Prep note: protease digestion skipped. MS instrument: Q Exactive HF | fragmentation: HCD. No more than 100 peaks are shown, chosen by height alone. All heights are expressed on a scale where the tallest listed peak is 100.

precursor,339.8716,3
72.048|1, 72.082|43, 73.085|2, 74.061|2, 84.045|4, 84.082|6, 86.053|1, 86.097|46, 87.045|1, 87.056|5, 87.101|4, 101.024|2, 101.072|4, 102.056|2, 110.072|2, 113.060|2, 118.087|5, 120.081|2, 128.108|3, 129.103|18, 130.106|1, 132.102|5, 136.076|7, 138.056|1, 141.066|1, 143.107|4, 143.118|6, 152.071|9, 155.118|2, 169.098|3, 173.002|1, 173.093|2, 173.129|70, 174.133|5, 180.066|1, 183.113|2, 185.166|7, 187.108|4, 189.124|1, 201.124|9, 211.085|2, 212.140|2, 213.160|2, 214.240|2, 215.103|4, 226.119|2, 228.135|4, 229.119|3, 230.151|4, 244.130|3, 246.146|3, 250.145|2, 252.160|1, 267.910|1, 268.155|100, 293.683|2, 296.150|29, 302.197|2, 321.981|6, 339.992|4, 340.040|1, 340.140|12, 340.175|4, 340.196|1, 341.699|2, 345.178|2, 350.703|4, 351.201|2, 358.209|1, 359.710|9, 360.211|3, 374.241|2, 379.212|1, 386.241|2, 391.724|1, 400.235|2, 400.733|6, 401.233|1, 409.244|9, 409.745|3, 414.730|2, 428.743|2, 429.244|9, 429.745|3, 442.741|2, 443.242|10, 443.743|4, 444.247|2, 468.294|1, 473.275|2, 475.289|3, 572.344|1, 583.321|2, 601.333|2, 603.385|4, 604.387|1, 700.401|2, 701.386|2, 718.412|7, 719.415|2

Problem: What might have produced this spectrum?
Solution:
1. SLVDKTKQV (near certain, 99%)

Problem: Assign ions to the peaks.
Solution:
y1 +V	118.087
y2 +Q	246.146
y3 +K	374.241
y4 +T	475.289
y5 +K	603.385
y5 2+	302.197
y6 +D	718.412
y6 2+	359.710
y7 2+ +V	409.244
b2 +SL	201.124
y2-H2O	228.135
y2-NH3	229.119
y5-NH3 2+	293.683
y6-H2O	700.401
y6-NH3	701.386
y6-H2O 2+	350.703
y7-H2O 2+	400.235
y7-NH3 2+	400.733
b2-H2O	183.113
a2	173.129
int. LV-CO	185.166
int. VD-CO	187.108
int. KT-H2O	212.140
int. LV	213.160
int. VD	215.103
int. KT	230.151
int. DK	244.130
int. DKT	345.178
int. TKQ	358.209
int. VDKT	444.247
int. DKTK	473.275
immonium V	72.082
immonium T	74.061
immonium Q-NH3	84.045
immonium K-NH3	84.082
immonium L/I	86.097
immonium Q	101.072
immonium V iso1	73.085
immonium L/I iso1	87.101
a2 iso1	174.133
y6 2+ iso1	360.211
y7-NH3 2+ iso1	401.233
y7 2+ iso1	409.745
y5 iso1	604.387
y6 iso1	719.415

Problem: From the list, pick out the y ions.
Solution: y1, y2, y3, y4, y5, y6 and y7.

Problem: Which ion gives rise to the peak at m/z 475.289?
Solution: It is y4 at m/z 475.289: the last 4 residues (TKQV), charge 1+.